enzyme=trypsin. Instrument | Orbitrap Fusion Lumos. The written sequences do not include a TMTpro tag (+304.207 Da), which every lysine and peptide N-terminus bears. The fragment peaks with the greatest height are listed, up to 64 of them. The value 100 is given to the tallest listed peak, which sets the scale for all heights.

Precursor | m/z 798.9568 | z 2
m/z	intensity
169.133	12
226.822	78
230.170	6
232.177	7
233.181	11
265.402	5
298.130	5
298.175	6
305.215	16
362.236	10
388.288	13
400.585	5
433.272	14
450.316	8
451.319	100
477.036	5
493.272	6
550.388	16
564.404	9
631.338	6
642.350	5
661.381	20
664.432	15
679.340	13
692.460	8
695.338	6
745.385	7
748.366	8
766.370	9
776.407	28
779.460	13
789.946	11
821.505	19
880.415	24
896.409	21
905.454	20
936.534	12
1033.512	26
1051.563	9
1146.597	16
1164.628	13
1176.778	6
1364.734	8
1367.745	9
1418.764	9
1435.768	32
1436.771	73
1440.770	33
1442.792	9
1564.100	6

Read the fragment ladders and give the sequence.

The neutral mass calculated from the precursor m/z 798.9568 and charge 2+ is 1595.899 Da.

In the y series, reading runs from the C-terminus and begins at water plus a proton (19.018):
y1 451.319: +432.301 = K(+304.21)
y2 564.404: +113.085 = L/I
y3 692.460: +128.056 = Q
y4 821.505: +129.045 = E
y5 936.534: +115.029 = D
y6 1051.563: +115.029 = D
MH+ exceeds the last y ion by 545.34, corresponding to possibly L/I + Q, after taking off the terminal +304.21

b ions, from the N-terminus, starting at a proton (1.007):
b1 362.236: +361.229 = G with the terminal +304.21
b2 433.272: +71.036 = A
b4 661.381: +228.109 = possibly D + L/I, or E + V, or M + P
b5 776.407: +115.026 = D
b6 905.454: +129.047 = E
b7 1033.512: +128.058 = Q
b8 1146.597: +113.085 = L/I
From: last b ion; to: whole peptide (MH+ - H2O); difference: 432.30 = K(+304.21)

Between the cleavages of b 433.272 and y 1051.563, by the precursor mass: 113.08 = L/I

So the match is GALDDEQLK, and its mass works out to 1595.902 Da. Caveat: nothing in these steps tells L from I.

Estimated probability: 99%
Annotated peaks: 305.215 intact tag, 362.236 b(1), 433.272 b(2), 451.319 y(1), 564.404 y(2), 661.381 b(4), 692.460 y(3), 776.407 b(5), 789.946 p-H2O²⁺, 821.505 y(4), 905.454 b(6), 936.534 y(5), 1033.512 b(7), 1051.563 y(6), 1146.597 b(8)